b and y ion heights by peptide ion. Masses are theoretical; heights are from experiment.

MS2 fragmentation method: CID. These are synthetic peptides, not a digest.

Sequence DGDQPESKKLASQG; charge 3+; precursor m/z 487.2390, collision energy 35
173.0557	15	b2
204.0979	2	y2
288.0826	29	b3
291.1299	7	y3
409.7402	17	y8(2+)
416.1412	27	b4
429.1854	5	b8(2+)
474.2614	2	y9(2+)
513.1940	2	b5
522.7878	66	y10(2+)
549.7749	10	b10(2+)
585.2935	46	b11(2+)
586.8171	46	y11(2+)
603.3461	2	y6
628.8095	49	b12(2+)
642.2366	7	b6
644.3306	71	y12(2+)
672.8413	17	y13(2+)
692.8388	100	b13(2+)

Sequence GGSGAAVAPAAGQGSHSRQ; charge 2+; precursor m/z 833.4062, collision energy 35
390.2096	3	y3
401.1779	3	b6
464.2232	9	y9(2+)
500.2463	5	b7
527.2685	3	y4
548.2681	4	y11(2+)
571.2834	8	b8
583.7867	6	y12(2+)
614.3005	2	y5
633.3209	6	y13(2+)
668.8395	11	y14(2+)
671.3220	6	y6
704.3580	3	y15(2+)
732.8688	3	y16(2+)
739.3734	1	b10
760.3716	14	b18(2+)
776.3848	5	y17(2+)
799.3806	2	y7
810.4105	5	b11
856.4020	14	y8
927.4391	8	y9
995.4905	2	b13
998.4763	3	y10
1052.5120	1	b14
1095.5291	100	y11
1166.5662	54	y12
1265.6345	9	y13
1276.6029	4	b16
1336.6716	3	y14
1363.6349	1	b17

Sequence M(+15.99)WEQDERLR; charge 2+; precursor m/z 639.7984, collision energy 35
287.1770	9	y4(2+)
288.2030	11	y2
334.1220	18	b2
344.6905	5	y5(2+)
408.7198	32	y6(2+)
444.3041	35	y3
463.1646	20	b3
473.2411	8	y7(2+)
496.2005	4	b7(2+)
552.7426	3	b8(2+)
566.2807	16	y8(2+)
573.3467	100	y4
591.2231	5	b4
688.3737	12	y5
706.2501	47	b5
816.4323	12	y6
835.2927	7	b6
945.4749	2	y7
991.3938	7	b7
1104.4779	19	b8

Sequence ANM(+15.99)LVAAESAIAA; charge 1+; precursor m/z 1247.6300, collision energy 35
545.2752	1	b5
616.3123	2	b6
687.3494	2	b7
816.3920	8	b8
903.4241	5	b9
974.4612	27	b10
1087.5452	100	b11
1158.5823	94	b12

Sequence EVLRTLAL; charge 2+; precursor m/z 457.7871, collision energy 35
132.1019	19	y1
203.1390	100	y2
229.1183	10	b2
300.1792	2	b5(2+)
316.2231	3	y3
342.2024	5	b3
343.7316	19	y6(2+)
356.7213	5	b6(2+)
392.2398	41	b7(2+)
393.2658	19	y7(2+)
417.2708	10	y4
498.3035	7	b4
573.3719	17	y5
599.3511	2	b5
686.4559	31	y6
712.4352	38	b6
783.4723	41	b7

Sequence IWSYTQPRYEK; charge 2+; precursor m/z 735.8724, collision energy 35
300.1707	19	b2
387.2027	7	b3
439.2187	3	y3
461.2431	3	y7(2+)
542.7747	6	y8(2+)
550.2660	2	b4
586.2908	53	y9(2+)
595.3198	4	y4
651.3137	3	b5
662.8196	5	b10(2+)
679.3304	57	y10(2+)
692.3726	83	y5
779.3723	7	b6
820.4312	25	y6
921.4789	44	y7
1032.5261	5	b8
1084.5422	25	y8
1171.5742	100	y9
1195.5895	4	b9
1324.6321	13	b10
1357.6536	2	y10

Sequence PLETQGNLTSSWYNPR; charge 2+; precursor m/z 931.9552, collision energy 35
272.1717	7	y2
340.1867	6	b3
386.2146	11	y3
441.2344	4	b4
549.2780	17	y4
562.2802	3	y9(2+)
569.2930	8	b5
619.3016	3	y10(2+)
626.3144	6	b6
647.8124	1	y11(2+)
711.8417	4	y12(2+)
735.3573	23	y5
740.3574	10	b7
762.3655	4	y13(2+)
822.3893	24	y6
826.8868	11	y14(2+)
853.4414	24	b8
883.4288	14	y15(2+)
909.4213	100	y7
954.4891	7	b9
1010.4690	54	y8
1041.5211	3	b10
1123.5531	18	y9
1128.5531	6	b11
1237.5961	11	y10
1294.6174	41	y11
1314.6324	6	b12
1422.6760	13	y12
1477.6958	7	b13
1523.7238	20	y13
1591.7388	17	b14
1652.7664	3	y14
1688.7915	1	b15

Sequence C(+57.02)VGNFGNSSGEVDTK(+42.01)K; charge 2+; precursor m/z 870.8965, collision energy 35
260.1064	6	b2
317.2183	12	y2
418.2660	24	y3
431.1707	9	b4
453.2324	2	y8(2+)
533.2930	51	y4
553.7698	2	y10(2+)
578.2391	20	b5
582.2806	1	y11(2+)
632.3614	29	y5
635.2606	3	b6
655.8148	3	y12(2+)
712.8362	3	y13(2+)
741.3470	26	y14(2+)
749.3035	11	b7
761.4039	7	y6
790.8812	4	y15(2+)
797.8438	3	b15(2+)
818.4254	34	y7
836.3356	6	b8
905.4575	38	y8
923.3676	3	b9
992.4895	44	y9
1106.5323	19	y10
1109.4316	12	b11
1163.5538	100	y11
1208.5001	17	b12
1310.6223	36	y12
1323.5270	19	b13
1424.6652	14	y13
1481.6866	31	y14
1594.6802	6	b15

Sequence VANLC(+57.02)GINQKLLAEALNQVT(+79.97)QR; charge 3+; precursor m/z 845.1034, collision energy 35
285.1557	4	b3
292.1336	1	y4(2+)
303.1775	11	y2
356.1629	3	y5(2+)
398.2398	1	b4
413.1844	4	y6(2+)
469.7264	4	y7(2+)
484.1915	48	y3
505.2450	3	y8(2+)
549.7899	6	b10(2+)
558.2704	9	b5
569.7662	7	y9(2+)
583.2599	26	y4
605.2848	6	y10(2+)
606.3319	14	b11(2+)
615.2919	2	b6
661.8268	8	y11(2+)
662.8739	12	b12(2+)
698.3925	17	b13(2+)
711.3185	26	y5
718.3689	9	y12(2+)
728.3760	17	b7
762.9138	29	b14(2+)
782.4164	19	y13(2+)
798.4323	62	b15(2+)
825.3615	86	y6
854.9744	17	b16(2+)
903.4671	10	y15(2+)
911.9958	27	b17(2+)
938.4455	36	y7
960.0092	7	y16(2+)
970.4775	12	b9
976.0251	34	b18(2+)
988.5199	25	y17(2+)
1009.4827	18	y8
1025.5593	100	b19(2+)
1068.5352	19	y18(2+)
1098.5724	4	b10
1116.0663	5	b20(2+)
1125.0773	10	y19(2+)
1138.5253	8	y9
1182.0986	4	y20(2+)
1209.5624	16	y10
1211.6565	13	b11
1217.6172	4	y21(2+)
1322.6464	2	y11
1324.7406	10	b12
1395.7777	5	b13
1435.7305	3	y12
1524.8203	5	b14